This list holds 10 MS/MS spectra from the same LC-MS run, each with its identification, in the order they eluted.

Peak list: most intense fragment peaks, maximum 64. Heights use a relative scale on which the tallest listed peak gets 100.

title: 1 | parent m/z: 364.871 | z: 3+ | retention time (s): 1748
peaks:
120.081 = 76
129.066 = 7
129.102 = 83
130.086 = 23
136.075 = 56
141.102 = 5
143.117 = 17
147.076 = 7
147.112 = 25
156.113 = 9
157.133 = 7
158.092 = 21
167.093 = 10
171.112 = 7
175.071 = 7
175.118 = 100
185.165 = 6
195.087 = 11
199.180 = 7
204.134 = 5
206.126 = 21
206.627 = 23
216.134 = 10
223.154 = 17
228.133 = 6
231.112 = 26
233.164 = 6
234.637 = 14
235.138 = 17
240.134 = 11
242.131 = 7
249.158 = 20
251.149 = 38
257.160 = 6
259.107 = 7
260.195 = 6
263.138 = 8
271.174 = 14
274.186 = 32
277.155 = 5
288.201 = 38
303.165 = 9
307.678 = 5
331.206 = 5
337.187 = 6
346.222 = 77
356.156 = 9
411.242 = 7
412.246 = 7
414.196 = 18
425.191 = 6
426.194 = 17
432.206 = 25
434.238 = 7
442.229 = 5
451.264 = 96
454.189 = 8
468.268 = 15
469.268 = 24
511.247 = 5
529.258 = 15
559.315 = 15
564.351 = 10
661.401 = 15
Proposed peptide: SSKEPLYIR
Certainty: 99%
Modified residues: none | Formula: C49H81N13O15 | Intensity explained: 37% | Backbone bonds with an ion: 7 of 8
Fragment matches:
136.075	Y immonium
147.076	a2
158.092	y1-NH3
175.071	b2
175.118	y1
271.174	y2-NH3
288.201	y2
303.165	b3
331.206	y5^2
414.196	b4-H2O
432.206	b4
434.238	y3-NH3
442.229	internal-SKEP
451.264	y3
511.247	b5-H2O
529.258	b5
564.351	y4
661.401	y5

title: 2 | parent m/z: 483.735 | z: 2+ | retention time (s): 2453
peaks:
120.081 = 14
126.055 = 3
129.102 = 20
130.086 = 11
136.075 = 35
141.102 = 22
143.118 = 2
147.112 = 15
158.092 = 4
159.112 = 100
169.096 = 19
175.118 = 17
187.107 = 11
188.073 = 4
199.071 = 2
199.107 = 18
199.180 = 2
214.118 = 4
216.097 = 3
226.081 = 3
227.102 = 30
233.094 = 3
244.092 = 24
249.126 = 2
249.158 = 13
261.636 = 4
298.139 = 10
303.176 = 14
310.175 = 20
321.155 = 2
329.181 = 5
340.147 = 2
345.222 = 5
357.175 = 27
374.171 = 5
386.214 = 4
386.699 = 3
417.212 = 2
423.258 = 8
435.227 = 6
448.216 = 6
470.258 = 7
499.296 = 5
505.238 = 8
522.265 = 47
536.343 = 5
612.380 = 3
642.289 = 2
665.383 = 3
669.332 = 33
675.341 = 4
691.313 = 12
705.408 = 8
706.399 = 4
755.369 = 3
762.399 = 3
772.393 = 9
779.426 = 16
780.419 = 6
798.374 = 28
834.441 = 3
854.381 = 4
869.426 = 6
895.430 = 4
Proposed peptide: APEFPSYR
Certainty: 99%
Modified residues: none | Formula: C45H63N11O13 | Intensity explained: 35% | Backbone bonds with an ion: 5 of 7
Fragment matches:
120.081	F immonium
136.075	Y immonium
141.102	a2
158.092	y1-NH3
169.096	b2
175.118	y1
261.636	y4^2
298.139	b3
321.155	y2-NH3
374.171	internal-PEF
448.216	y7^2
505.238	y4-NH3
522.265	y4
669.332	y5
798.374	y6
895.430	y7
Probably mixed in: SVNELIYK, 2+, precursor 483.27. Ions: y1 147.112, b2 187.107, y2 310.175, y3 423.258, y4 536.343, y5 665.383, y6 779.426

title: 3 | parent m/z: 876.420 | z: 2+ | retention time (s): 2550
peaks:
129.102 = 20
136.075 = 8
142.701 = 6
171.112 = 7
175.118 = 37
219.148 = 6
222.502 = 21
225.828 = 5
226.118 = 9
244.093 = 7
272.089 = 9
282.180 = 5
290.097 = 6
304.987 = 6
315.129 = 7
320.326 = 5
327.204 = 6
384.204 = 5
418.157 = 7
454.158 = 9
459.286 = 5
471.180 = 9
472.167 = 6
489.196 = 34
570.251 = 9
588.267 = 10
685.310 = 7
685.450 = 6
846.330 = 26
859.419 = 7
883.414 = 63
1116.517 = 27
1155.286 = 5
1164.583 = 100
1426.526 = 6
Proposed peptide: SSDQAVPAIPTSNSYSK
Certainty: 90%
Modified residues: none | Formula: C74H118N20O29 | Intensity explained: 62% | Backbone bonds with an ion: 6 of 16
Fragment matches:
129.102	y1-H2O
136.075	Y immonium
171.112	internal-AV
244.093	internal-DQ
272.089	b3-H2O
282.180	internal-PAI
290.097	b3
315.129	internal-DQA
418.157	b4
471.180	b5-H2O
472.167	b5-NH3
489.196	b5
570.251	b6-H2O
588.267	b6
685.310	b7
883.414	y8
1164.583	y11

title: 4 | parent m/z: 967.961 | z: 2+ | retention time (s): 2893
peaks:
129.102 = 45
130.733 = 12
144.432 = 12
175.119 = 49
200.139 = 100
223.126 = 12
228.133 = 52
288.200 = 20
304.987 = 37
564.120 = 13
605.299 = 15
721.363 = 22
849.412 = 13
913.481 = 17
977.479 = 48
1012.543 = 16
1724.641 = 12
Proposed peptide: NITGTDEQVQQAM[+15.9949]QSLR
Certainty: 90%
Modified residues: oxidation on M13 | Formula: C77H131N25O31S | Intensity explained: 68% | Backbone bonds with an ion: 6 of 16
Fragment matches:
175.119	y1
200.139	a2
228.133	b2
288.200	y2
721.363	y6
849.412	y7
913.481	y8-CH4SO
977.479	y8
1012.543	y9-CH4SO

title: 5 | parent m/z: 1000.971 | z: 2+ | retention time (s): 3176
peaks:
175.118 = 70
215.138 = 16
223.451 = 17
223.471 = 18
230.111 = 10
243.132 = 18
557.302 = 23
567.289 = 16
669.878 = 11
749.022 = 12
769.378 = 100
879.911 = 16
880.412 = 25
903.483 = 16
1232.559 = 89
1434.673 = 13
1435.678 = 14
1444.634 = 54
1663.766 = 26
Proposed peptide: LEASRPDFFNQEYQTR
Certainty: 90%
Modified residues: none | Formula: C88H129N25O29 | Intensity explained: 82% | Backbone bonds with an ion: 5 of 15
Fragment matches:
175.118	y1
215.138	a2
230.111	internal-QT
243.132	b2
557.302	b5
567.289	y4
769.378	b7
879.911	y14^2
880.412	y14^2 isotope
1232.559	y9
1434.673	b12
1435.678	b12 isotope
1444.634	y11

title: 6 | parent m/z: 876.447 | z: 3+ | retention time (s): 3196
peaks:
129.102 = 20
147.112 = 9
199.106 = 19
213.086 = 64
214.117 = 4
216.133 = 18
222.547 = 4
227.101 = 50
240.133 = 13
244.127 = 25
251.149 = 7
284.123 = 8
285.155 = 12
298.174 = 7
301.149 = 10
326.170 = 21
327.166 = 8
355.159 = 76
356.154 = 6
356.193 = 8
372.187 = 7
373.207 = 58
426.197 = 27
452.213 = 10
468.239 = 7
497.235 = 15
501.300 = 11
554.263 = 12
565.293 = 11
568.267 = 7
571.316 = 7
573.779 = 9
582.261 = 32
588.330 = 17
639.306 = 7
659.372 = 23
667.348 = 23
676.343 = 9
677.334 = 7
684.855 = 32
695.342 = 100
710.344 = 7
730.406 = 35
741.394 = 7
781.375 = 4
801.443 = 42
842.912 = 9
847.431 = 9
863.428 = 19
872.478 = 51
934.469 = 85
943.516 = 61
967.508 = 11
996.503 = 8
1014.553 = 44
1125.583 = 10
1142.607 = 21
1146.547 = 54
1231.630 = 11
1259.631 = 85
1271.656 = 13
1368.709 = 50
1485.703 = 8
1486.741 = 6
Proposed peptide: ASSAGAHLPAAPDLPEQAAAAAASKPEK
Certainty: 99%
Modified residues: none | Formula: C113H183N33O39 | Intensity explained: 92% | Backbone bonds with an ion: 18 of 27
Fragment matches:
129.102	y1-H2O
147.112	y1
199.106	internal-PE-CO
213.086	internal-PD
214.117	internal-AAA
216.133	internal-SK
227.101	internal-PE
240.133	internal-PAA
251.149	internal-HL
284.123	internal-APD
285.155	internal-AAAA
301.149	internal-AAAS
326.170	internal-PDL
355.159	internal-PEQ
356.154	b5-H2O
373.207	y3
426.197	internal-PEQA
452.213	internal-PAAPD
468.239	internal-LPEQ
497.235	internal-PEQAA
501.300	y4
554.263	a7
565.293	internal-PAAPDL
568.267	internal-PEQAAA
573.779	b13^2
582.261	b7
588.330	y5
659.372	y6
667.348	a8
676.343	y14-NH3^2
677.334	b8-H2O
684.855	y14^2
695.342	b8
730.406	y7
741.394	y15^2
801.443	y8
842.912	b18^2
847.431	y17^2
863.428	b10
872.478	y9
934.469	b11
943.516	y10
1014.553	y11
1125.583	y12-NH3
1142.607	y12
1146.547	b13
1231.630	a14
1259.631	b14
1271.656	y13
1368.709	y14

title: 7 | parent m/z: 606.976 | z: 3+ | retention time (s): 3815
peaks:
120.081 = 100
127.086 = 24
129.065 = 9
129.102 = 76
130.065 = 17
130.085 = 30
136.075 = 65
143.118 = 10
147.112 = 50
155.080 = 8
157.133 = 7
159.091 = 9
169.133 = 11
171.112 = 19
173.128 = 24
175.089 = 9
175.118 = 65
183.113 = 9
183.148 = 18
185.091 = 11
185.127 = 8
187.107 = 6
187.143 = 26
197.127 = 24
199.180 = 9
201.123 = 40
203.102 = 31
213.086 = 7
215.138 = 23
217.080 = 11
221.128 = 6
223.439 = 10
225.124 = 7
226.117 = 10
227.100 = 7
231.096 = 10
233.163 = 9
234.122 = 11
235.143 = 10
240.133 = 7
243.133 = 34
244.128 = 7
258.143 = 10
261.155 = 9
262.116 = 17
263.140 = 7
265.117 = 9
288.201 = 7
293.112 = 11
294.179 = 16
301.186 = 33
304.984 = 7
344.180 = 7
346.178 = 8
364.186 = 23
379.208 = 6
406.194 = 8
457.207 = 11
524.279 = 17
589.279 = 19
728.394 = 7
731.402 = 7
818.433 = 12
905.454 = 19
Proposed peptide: TEPPVFTAASSNSELIR
Certainty: 90%
Modified residues: none | Formula: C79H127N21O28 | Intensity explained: 24% | Backbone bonds with an ion: 5 of 16
Fragment matches:
120.081	F immonium
175.118	y1
203.102	a2
213.086	b2-H2O
226.117	internal-TAA-H2O
231.096	b2
244.128	internal-TAA
288.201	y2
294.179	internal-PPV
731.402	y6
818.433	y7

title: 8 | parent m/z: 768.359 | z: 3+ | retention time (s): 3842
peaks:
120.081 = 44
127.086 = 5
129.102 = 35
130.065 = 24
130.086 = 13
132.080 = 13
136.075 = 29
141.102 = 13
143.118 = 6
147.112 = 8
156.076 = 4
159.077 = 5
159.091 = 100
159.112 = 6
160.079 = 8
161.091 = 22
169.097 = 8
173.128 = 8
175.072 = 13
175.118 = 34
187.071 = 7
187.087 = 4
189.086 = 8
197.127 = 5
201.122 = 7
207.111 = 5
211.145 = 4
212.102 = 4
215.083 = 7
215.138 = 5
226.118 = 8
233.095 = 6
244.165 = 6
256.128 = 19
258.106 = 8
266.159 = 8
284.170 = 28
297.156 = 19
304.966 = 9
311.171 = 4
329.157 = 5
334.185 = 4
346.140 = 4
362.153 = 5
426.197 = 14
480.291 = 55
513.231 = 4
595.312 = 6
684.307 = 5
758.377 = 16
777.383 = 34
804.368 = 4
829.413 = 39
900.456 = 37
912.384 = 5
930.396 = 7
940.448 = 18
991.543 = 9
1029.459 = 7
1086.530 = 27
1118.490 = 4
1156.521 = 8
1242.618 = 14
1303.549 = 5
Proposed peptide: TSPAQESC[+57.0215]TVGVWAAYDPVHK
Certainty: 99%
Modified residues: carbamidomethylation on C8 | Formula: C101H151N27O33S | Intensity explained: 62% | Backbone bonds with an ion: 10 of 20
Fragment matches:
129.102	y1-H2O
130.086	y1-NH3
136.075	Y immonium
141.102	internal-PA-CO
147.112	y1
159.091	W immonium
161.091	a2
169.097	internal-PA
173.128	internal-TV-CO
189.086	b2
197.127	internal-PV
201.122	internal-TV
256.128	internal-SPA
258.106	internal-QE
266.159	y2-H2O
284.170	y2
297.156	internal-PAQ
329.157	internal-WAA
334.185	internal-PVH
426.197	internal-PAQE
480.291	y4
513.231	internal-PAQES
595.312	y5
758.377	y6
829.413	y7
900.456	y8
1086.530	y9
1242.618	y11

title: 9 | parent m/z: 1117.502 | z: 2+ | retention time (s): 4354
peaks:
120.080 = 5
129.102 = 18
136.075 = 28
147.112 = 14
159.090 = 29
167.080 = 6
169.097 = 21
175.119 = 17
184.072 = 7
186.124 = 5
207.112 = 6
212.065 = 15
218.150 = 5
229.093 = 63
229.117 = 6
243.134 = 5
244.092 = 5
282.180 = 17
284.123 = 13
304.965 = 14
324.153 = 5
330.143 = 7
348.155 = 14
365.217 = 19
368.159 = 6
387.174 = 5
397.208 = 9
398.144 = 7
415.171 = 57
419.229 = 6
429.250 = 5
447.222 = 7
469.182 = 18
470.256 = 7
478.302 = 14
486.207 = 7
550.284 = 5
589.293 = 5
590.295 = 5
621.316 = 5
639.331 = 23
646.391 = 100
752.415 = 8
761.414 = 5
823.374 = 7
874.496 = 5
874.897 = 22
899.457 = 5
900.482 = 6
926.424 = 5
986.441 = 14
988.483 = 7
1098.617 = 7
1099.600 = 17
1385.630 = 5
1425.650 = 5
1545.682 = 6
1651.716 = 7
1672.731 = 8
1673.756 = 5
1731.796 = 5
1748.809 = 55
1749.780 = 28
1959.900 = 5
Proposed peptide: NNWAPPEYYLYSTTSQDGK
Certainty: 99%
Modified residues: none | Formula: C101H140N24O34 | Intensity explained: 47% | Backbone bonds with an ion: 8 of 18
Fragment matches:
129.102	y1-H2O
136.075	Y immonium
147.112	y1
159.090	W immonium
169.097	internal-AP
186.124	y2-H2O
212.065	b2-NH3
229.093	b2
244.092	internal-QD
324.153	internal-PPE
387.174	a3
398.144	b3-NH3
415.171	b3
447.222	y4
469.182	b4-NH3
486.207	b4
823.374	y8
874.897	y15^2
986.441	y9
1425.650	y12
1748.809	y15

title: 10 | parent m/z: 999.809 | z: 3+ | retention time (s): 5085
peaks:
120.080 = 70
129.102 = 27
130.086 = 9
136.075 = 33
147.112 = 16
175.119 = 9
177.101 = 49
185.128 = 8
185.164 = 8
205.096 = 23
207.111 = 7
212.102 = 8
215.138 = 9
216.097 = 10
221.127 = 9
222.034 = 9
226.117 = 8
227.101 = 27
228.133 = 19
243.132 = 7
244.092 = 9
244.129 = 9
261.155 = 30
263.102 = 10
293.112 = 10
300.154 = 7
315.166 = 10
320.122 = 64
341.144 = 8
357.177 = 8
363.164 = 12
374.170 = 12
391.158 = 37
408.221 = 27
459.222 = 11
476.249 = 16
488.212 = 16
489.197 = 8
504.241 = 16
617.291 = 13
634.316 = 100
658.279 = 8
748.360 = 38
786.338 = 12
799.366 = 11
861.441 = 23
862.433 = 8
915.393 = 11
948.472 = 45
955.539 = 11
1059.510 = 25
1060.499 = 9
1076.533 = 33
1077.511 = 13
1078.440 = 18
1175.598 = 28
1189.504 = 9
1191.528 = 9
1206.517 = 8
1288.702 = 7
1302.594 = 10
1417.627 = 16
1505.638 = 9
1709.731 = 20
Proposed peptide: GFDALQYQEHLDYEIVQSLNPEFNK
Certainty: 99%
Modified residues: none | Formula: C136H197N33O44 | Intensity explained: 81% | Backbone bonds with an ion: 16 of 24
Fragment matches:
120.080	F immonium
129.102	y1-H2O
130.086	y1-NH3
136.075	Y immonium
147.112	y1
177.101	a2
185.128	internal-AL
205.096	b2
212.102	internal-NP
215.138	internal-EI-CO
216.097	internal-QS
227.101	internal-PE
228.133	internal-VQ
243.132	internal-EI
244.129	y2-NH3
261.155	y2
263.102	internal-FD
293.112	internal-YE
300.154	internal-DAL
315.166	internal-VQS
320.122	b3
341.144	internal-NPE
363.164	a4
374.170	internal-PEF
391.158	b4
408.221	y3
476.249	a5
488.212	internal-NPEF
504.241	b5
617.291	y5-NH3
634.316	y5
748.360	y6
861.441	y7
948.472	y8
1059.510	y9-NH3
1076.533	y9
1175.598	y10
1302.594	b11
1417.627	b12
1709.731	b14

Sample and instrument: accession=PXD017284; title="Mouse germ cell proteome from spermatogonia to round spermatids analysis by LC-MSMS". Source organism: Mus musculus. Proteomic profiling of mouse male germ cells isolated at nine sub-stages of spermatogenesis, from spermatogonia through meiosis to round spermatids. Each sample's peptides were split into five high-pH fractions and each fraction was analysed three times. Experimental condition: material: male germ cells; fraction: fraction 2. The digest was prepared with trypsin. Mass spectrometer Q Exactive HF, fragmentation HCD.